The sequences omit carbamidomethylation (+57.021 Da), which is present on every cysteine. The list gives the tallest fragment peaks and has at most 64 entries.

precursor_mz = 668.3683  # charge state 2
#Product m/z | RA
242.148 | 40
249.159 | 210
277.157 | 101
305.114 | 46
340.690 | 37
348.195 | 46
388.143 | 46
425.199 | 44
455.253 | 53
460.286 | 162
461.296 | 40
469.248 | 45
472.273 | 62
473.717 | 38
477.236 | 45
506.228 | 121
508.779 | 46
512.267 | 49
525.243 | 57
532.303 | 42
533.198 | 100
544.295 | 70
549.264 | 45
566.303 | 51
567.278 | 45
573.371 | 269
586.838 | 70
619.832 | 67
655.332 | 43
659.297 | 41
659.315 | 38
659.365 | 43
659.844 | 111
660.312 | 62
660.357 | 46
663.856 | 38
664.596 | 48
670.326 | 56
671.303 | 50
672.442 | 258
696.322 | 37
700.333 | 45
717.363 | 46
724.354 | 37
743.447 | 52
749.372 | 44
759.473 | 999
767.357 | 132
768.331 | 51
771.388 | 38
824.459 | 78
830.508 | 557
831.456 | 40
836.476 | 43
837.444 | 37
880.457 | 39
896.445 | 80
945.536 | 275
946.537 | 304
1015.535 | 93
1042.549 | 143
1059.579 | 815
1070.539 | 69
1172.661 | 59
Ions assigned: a2 (249.159); b2 (277.157); internal-NDAS (388.143); y4 (460.286); b4 (506.228); y5 (573.371); y11^2 (586.838); prec-H2O^2 (659.365); y6 (672.442); y7 (759.473); y8 (830.508); y9 (945.536); y9+i (946.537); y10-NH3 (1042.549); y10 (1059.579); y11 (1172.661)
Likeliest peptide: YLNDASVLATLR (99%)
Formula: C59H98N16O19
Calculated monoisotopic mass: 1334.7194 Da
Error: +2.0 ppm
Share of listed intensity explained: 63%
Order not shown by the fragments: A9-R12

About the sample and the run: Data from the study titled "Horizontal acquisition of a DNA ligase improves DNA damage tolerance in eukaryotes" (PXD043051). Sample origin: Adineta vaga. For digestion, trypsin was used. Measured on timsTOF Pro.